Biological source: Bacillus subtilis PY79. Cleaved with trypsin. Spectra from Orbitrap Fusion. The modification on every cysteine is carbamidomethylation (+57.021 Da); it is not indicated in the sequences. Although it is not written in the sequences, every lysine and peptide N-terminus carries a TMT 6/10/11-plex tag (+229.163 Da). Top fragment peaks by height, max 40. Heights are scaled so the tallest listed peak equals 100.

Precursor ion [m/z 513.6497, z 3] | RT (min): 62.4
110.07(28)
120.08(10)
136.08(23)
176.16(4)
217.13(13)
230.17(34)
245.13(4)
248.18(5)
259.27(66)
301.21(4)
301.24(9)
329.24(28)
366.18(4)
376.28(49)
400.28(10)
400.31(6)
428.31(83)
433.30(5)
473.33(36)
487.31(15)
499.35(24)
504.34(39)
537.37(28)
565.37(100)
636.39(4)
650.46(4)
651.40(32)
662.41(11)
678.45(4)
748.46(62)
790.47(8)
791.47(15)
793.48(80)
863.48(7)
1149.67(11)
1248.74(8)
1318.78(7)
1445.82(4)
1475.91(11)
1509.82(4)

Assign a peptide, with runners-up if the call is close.
  AVVYQIYPK (confident, 99%)

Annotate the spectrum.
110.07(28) ?
120.08(10) ?
136.08(23) immonium Y
176.16(4) ?
217.13(13) ?
230.17(34) tag ion
245.13(4) ?
248.18(5) ?
259.27(66) ?
301.21(4) b1
301.24(9) ?
329.24(28) ?
366.18(4) ?
376.28(49) y1
400.28(10) b2
400.31(6) ?
428.31(83) ?
433.30(5) ?
473.33(36) y2
487.31(15) ?
499.35(24) b3
504.34(39) ?
537.37(28) ?
565.37(100) ?
636.39(4) y3
650.46(4) ?
651.40(32) ?
662.41(11) b4
678.45(4) ?
748.46(62) ?
790.47(8) b5
791.47(15) ?
793.48(80) ?
863.48(7) ?
1149.67(11) ?
1248.74(8) ?
1318.78(7) ?
1445.82(4) ?
1475.91(11) ?
1509.82(4) ?

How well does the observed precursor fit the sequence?
Calc. m/z 513.6497, error -0.1 ppm.